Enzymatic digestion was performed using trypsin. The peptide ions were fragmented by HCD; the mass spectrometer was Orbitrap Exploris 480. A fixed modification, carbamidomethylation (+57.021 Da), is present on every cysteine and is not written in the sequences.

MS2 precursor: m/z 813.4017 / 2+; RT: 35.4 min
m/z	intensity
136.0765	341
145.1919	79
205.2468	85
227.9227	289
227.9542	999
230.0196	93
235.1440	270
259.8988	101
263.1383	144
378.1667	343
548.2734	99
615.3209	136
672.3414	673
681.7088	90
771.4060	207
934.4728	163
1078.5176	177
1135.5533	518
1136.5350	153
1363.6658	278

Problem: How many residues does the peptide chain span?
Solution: 15 residues in total.

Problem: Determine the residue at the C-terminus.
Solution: Arginine, written R.

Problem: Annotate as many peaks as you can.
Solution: 615.3209 [y5]; 672.3414 [y6]; 771.4060 [y7]; 934.4728 [y8]; 1078.5176 [y10]; 1135.5533 [y11]; 1363.6658 [y13]; 263.1383 [b2]; 378.1667 [b3]; 548.2734 [b5]; 235.1440 [a2]; 136.0765 [Imm-Y]

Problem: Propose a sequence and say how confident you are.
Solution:
1) YVDLGGSYVGPTQNR	0.99

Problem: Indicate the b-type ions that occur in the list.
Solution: b2, b3 and b5.

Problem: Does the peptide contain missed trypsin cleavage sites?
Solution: Count: 0.

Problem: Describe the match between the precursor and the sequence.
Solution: Compared with the calculated m/z (813.3995), the error amounts to +2.7 ppm.